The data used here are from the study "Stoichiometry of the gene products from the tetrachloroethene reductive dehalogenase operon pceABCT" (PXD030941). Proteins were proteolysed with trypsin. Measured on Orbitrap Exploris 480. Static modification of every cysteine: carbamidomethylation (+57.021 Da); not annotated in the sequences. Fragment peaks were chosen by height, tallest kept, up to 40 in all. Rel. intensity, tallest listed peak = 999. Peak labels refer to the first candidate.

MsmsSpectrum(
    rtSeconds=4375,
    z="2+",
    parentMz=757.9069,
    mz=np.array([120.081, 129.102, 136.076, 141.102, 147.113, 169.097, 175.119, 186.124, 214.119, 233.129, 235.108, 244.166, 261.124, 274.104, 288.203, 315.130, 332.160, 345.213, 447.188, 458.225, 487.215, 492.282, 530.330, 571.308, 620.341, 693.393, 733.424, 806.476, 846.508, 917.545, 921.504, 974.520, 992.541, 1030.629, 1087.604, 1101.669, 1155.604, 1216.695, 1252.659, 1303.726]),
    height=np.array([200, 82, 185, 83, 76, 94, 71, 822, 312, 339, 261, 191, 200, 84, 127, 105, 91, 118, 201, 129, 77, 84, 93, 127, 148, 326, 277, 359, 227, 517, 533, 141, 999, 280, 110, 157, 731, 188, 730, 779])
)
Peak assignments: 129.10 is y1-H2O, 147.11 is y1, 315.13 is b3, 974.52 is y9, 1087.60 is y10
Peptide call: DAQIIAQVAEELSK
Assignment confidence: weak
Precursor neutral mass: 1513.799 Da